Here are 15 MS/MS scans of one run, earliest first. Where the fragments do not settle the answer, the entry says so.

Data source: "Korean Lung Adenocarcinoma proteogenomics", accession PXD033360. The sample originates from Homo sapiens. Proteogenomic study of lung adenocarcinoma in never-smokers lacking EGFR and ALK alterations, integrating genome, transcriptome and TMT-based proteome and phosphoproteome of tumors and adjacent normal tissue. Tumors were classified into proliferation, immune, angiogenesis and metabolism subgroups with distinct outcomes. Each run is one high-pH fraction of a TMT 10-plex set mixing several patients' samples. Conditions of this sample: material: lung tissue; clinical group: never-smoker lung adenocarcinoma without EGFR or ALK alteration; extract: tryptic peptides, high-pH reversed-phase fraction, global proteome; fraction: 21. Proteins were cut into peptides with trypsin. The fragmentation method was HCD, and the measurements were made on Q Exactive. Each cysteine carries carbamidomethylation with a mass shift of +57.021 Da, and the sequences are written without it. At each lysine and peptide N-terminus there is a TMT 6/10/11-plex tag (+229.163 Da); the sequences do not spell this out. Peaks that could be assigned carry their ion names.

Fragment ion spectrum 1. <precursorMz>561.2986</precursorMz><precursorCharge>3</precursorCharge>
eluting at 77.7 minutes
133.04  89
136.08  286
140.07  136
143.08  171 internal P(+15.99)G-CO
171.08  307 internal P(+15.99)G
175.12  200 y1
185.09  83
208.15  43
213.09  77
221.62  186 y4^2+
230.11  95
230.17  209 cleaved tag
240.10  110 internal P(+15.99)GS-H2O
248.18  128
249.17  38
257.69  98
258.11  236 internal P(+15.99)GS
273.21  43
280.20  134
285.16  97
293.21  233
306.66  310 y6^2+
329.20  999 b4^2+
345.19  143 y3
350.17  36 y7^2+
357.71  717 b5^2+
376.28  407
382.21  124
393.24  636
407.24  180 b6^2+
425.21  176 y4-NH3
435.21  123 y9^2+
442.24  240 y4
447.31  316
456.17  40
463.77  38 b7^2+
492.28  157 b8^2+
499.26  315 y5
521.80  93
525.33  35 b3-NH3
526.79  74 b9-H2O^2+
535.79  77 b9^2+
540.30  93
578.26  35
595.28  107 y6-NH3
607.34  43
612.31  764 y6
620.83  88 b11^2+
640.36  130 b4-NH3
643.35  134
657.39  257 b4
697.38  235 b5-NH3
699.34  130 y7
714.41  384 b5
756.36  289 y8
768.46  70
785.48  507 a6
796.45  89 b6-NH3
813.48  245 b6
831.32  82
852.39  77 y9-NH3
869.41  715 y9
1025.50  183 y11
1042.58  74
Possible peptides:
1. RGVDGVP(+15.99)GSP(+15.99)GPP(+15.99)GR 75%
2. something else 25%

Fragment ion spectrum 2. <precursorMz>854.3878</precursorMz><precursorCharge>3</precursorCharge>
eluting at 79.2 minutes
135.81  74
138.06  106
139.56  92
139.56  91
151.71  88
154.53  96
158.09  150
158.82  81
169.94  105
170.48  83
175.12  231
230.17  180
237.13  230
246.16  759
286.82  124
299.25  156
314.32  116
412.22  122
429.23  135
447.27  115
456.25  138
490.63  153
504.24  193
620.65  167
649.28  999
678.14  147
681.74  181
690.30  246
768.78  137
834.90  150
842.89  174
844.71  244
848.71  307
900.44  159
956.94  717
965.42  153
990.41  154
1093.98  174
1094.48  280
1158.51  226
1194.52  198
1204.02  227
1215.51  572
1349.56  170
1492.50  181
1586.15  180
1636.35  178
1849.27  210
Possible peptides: no reliable match

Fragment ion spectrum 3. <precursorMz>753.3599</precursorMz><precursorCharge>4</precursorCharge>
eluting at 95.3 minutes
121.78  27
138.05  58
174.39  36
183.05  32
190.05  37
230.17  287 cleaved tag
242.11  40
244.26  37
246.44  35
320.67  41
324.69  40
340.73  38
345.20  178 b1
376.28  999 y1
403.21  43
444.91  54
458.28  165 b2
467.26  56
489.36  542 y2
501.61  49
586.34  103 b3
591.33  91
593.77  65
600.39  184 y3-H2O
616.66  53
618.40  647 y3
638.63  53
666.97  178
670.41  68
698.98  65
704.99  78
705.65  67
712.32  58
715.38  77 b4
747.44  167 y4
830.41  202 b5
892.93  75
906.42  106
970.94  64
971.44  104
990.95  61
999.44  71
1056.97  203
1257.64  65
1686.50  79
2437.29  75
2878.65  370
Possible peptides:
1. DIQEDSGM(+15.99)EPRNEEEGNSEEIK picked at isotope +1 75%
2. DIQEDSGMEP(+15.99)RNEEEGNSEEIK picked at isotope +1 10%
3. something else 15%
Positional isomers that this scan does not fully resolve.

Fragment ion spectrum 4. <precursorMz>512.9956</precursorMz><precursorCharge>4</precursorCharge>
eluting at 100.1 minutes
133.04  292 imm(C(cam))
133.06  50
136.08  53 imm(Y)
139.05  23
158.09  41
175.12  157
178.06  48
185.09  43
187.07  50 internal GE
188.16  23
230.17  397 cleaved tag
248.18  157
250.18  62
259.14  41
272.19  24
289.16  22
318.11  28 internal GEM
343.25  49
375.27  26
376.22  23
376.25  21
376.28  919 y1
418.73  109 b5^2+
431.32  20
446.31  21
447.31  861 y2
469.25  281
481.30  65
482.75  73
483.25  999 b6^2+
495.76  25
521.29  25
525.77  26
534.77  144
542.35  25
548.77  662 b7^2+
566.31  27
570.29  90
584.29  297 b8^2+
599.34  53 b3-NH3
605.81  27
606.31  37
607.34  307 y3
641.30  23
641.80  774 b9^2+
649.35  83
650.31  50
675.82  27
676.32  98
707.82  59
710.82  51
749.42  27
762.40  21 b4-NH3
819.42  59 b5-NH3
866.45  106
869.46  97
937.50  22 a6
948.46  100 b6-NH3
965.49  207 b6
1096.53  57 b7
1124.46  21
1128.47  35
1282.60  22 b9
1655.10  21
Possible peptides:
1. RETYGEMADCCAK 99%
PTMs: only the fixed ones
Termini: one end was not made by the enzyme

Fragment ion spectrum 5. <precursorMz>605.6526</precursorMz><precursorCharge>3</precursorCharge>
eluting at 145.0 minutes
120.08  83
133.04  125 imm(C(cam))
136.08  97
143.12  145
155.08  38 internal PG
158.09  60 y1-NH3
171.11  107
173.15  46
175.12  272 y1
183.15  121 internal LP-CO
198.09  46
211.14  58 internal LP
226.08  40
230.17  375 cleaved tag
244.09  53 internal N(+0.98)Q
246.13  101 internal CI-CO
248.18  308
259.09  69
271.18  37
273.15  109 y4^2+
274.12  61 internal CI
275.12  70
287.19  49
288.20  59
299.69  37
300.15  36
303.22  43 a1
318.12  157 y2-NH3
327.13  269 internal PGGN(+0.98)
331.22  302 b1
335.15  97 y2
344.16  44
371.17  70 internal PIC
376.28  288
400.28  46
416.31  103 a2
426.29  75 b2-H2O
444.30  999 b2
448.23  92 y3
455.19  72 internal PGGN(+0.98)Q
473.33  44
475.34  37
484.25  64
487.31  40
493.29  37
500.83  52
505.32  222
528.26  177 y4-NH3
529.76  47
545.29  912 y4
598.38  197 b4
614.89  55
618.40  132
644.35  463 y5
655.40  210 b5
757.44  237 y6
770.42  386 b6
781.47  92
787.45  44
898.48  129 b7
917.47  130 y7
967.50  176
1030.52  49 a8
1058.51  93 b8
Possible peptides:
1. TLPGGN(+0.98)QCIVPICR 98%
PTMs: deamidation on N6

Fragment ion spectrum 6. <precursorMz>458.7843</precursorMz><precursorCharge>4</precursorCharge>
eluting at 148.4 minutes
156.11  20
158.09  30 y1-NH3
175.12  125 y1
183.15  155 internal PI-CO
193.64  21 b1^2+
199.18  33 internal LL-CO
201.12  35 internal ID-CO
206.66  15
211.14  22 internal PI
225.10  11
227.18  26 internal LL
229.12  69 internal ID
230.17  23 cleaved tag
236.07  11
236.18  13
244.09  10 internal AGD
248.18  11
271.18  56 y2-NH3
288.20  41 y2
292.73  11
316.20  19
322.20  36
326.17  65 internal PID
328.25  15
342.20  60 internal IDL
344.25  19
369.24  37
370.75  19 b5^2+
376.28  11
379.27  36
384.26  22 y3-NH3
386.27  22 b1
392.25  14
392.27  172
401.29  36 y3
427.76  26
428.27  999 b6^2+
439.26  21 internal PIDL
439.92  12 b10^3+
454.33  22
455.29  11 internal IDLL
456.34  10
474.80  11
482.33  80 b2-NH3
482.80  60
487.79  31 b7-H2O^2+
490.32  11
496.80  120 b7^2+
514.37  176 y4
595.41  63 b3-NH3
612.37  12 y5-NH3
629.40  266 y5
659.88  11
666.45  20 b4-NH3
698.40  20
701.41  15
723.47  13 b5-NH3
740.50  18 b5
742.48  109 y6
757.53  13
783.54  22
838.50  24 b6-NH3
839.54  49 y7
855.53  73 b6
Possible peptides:
1. RLLAGDHPIDLLLR picked at isotope +1 99%
PTMs: only the fixed ones

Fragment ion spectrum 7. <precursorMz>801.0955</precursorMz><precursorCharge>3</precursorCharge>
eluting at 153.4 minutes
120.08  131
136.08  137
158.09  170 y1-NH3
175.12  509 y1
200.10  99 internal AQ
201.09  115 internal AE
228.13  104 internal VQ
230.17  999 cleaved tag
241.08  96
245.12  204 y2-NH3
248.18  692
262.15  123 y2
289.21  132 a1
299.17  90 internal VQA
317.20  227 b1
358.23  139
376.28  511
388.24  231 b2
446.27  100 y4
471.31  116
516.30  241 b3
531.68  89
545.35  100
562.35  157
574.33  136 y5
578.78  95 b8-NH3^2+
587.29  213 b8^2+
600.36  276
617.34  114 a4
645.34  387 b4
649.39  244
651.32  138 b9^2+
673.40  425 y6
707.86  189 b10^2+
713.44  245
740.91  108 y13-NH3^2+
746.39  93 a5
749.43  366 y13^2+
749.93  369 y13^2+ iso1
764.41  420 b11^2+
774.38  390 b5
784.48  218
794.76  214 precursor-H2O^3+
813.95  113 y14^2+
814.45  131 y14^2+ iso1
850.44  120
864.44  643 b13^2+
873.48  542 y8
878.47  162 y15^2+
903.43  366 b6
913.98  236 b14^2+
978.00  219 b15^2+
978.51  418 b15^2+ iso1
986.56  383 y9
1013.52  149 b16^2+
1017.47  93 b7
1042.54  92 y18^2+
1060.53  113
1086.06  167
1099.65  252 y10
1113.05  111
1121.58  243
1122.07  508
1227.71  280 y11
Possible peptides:
1. SAQEEENRQLLAEVQALSR picked at isotope +1 99%
PTMs: only the fixed ones

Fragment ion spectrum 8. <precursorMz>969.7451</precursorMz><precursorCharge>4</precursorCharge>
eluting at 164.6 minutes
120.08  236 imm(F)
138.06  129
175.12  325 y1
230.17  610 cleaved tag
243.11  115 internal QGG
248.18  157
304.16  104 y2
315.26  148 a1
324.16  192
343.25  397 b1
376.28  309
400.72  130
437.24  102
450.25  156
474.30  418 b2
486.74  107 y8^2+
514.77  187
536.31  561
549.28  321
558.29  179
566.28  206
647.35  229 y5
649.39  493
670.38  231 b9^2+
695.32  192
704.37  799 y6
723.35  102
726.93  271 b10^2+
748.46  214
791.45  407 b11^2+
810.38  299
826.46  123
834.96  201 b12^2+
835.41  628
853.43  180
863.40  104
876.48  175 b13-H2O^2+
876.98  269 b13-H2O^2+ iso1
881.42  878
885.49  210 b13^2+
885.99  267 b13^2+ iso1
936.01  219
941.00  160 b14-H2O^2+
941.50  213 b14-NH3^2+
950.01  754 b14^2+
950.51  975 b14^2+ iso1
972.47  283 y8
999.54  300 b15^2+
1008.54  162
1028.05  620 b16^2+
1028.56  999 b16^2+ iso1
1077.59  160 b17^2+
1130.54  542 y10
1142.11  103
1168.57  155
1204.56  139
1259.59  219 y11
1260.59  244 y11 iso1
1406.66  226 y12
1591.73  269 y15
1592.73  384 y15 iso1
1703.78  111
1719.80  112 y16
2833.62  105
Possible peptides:
1. LMPLLRQEELESTEVGVQGGAFEGTHMGPFVER picked at isotope +3 98%
PTMs: only the fixed ones

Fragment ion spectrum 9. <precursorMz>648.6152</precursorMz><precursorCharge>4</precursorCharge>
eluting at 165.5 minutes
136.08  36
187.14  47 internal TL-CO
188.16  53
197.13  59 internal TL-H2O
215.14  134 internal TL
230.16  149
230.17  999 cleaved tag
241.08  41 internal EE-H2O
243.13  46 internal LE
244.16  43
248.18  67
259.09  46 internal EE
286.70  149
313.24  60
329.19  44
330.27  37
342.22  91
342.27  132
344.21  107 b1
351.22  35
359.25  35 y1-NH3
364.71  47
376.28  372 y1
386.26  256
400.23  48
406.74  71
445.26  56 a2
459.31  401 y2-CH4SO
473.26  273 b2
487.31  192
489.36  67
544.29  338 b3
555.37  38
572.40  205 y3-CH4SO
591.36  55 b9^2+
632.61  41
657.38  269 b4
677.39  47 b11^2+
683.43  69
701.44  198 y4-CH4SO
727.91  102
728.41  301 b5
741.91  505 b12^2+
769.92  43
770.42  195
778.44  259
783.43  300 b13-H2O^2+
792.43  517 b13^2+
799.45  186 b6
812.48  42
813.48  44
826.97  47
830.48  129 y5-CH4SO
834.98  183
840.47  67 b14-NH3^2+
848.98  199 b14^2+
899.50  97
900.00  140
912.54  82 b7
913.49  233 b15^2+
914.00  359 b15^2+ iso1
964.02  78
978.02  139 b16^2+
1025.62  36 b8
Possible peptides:
1. NEALAALLRDGETLEELM(+15.99)K picked at isotope +1 90%
PTMs: oxidation on M18

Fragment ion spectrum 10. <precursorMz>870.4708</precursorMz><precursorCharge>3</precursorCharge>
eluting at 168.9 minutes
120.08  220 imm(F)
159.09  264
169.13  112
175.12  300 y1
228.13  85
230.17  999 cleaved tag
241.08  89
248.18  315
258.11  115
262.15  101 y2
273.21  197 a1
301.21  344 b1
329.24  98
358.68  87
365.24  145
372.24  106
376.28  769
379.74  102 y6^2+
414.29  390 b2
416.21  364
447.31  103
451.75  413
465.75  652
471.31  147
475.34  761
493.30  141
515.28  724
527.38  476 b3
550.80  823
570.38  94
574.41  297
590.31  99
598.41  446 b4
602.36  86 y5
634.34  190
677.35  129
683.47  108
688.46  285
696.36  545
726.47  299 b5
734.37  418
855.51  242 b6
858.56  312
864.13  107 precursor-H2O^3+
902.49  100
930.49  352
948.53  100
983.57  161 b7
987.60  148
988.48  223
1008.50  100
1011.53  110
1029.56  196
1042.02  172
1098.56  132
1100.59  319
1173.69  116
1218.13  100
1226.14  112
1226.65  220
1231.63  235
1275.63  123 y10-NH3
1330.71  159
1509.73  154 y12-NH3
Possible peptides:
1. ALLAQEQVSFFEEERNILSR picked at isotope +1 99%
PTMs: only the fixed ones

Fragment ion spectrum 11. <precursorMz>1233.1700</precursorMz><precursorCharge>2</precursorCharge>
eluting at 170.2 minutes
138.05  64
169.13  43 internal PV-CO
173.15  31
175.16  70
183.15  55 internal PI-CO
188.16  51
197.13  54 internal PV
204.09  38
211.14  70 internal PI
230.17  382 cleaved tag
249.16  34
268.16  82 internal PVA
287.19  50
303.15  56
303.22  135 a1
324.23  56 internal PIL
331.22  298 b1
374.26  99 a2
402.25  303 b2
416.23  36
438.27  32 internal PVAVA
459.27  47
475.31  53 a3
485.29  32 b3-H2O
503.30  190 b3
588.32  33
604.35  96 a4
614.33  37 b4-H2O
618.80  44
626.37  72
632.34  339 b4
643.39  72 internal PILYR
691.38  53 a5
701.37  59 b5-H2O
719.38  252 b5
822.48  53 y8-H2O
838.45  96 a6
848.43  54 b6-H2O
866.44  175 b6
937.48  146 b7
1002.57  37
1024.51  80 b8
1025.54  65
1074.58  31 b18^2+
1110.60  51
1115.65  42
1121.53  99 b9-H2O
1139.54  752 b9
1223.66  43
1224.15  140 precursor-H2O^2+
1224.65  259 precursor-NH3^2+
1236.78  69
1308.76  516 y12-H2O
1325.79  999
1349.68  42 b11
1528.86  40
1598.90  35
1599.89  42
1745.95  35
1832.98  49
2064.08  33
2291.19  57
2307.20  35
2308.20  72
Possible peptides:
1. TATESFASDPILYRPVAVALD 90%
PTMs: only the fixed ones
Termini: one end was not made by the enzyme

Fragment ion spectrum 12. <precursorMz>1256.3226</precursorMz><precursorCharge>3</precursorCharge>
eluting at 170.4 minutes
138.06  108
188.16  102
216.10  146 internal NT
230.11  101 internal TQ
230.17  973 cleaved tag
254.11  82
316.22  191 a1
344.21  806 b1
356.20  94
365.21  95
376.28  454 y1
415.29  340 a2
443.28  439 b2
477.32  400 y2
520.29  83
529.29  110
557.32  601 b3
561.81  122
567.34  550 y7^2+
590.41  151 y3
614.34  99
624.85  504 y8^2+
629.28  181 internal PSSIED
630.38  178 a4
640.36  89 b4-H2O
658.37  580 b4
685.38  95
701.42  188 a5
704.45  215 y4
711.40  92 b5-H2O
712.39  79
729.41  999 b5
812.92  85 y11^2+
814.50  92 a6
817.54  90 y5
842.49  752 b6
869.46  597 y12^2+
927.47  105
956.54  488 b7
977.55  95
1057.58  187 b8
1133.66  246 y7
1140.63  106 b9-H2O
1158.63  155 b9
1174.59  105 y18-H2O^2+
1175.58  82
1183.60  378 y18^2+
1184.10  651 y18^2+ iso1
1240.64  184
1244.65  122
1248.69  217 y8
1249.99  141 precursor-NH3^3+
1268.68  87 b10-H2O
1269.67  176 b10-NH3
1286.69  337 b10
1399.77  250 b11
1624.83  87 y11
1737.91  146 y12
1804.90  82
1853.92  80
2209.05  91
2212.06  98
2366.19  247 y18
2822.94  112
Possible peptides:
1. NVNTALNTTQIPSSIEDIFNDDRCINITK picked at isotope +2 99%
PTMs: only the fixed ones

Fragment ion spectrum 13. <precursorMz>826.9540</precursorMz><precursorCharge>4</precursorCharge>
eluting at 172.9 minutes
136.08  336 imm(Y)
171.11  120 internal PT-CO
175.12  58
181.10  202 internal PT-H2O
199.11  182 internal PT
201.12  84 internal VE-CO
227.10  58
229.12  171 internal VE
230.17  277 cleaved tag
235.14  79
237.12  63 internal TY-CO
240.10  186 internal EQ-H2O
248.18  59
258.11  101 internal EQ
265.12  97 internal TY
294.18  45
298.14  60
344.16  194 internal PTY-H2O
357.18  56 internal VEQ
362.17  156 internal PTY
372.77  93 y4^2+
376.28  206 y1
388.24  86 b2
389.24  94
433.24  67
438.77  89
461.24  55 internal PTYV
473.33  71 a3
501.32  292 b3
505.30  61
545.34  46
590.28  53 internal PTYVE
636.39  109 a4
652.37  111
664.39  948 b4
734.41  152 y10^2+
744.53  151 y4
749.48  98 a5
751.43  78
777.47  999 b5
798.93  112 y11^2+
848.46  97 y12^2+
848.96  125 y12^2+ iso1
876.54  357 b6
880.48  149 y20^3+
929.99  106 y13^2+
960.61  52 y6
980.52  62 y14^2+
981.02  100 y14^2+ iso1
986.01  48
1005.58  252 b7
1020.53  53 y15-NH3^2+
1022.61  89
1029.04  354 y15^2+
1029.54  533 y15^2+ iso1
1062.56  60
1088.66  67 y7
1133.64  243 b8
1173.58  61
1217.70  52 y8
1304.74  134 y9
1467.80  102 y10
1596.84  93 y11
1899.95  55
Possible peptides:
1. GTLYIVEQIPTYVEYSEQTDVLRK picked at isotope +2 99%
PTMs: only the fixed ones

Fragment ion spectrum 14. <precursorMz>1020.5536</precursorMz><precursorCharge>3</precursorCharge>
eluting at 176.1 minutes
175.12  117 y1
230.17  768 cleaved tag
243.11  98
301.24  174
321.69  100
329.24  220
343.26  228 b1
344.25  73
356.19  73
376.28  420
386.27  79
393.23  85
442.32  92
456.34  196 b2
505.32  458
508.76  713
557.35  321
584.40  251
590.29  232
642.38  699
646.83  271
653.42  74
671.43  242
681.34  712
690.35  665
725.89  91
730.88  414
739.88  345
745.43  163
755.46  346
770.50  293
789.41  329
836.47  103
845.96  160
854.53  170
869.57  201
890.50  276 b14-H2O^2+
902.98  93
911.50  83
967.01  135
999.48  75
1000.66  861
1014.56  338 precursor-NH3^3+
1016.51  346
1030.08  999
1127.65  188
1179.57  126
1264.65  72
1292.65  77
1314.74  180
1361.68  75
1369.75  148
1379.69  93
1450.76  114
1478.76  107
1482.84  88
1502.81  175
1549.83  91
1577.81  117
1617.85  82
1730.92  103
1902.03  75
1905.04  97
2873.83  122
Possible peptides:
1. LLRHCSSSIGTIRSHASASLYLLMR picked at isotope +1 15%
2. VVELLASALM(+15.99)D(-18.01)LVQGVYHENSTSK 15%
3. VVELLAS(-18.01)ALM(+15.99)DLVQGVYHENSTSK 10%
4. something else 60%

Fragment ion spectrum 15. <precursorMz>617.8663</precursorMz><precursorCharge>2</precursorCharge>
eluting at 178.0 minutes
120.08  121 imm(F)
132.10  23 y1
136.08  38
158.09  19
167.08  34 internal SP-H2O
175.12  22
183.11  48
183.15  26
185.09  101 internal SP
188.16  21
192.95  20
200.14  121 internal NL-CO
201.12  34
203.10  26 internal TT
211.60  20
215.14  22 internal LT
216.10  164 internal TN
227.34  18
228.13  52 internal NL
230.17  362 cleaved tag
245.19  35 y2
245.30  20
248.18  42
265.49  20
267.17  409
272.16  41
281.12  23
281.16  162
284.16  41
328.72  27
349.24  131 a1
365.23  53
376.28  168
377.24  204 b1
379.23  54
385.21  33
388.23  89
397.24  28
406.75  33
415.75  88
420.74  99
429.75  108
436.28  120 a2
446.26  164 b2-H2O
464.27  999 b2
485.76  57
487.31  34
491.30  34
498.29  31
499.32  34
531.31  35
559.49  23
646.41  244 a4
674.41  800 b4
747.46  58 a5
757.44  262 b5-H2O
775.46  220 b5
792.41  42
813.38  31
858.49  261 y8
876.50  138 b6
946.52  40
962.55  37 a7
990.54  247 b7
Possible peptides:
1. FSPLTTNLI 99%
PTMs: only the fixed ones
Termini: one end was not made by the enzyme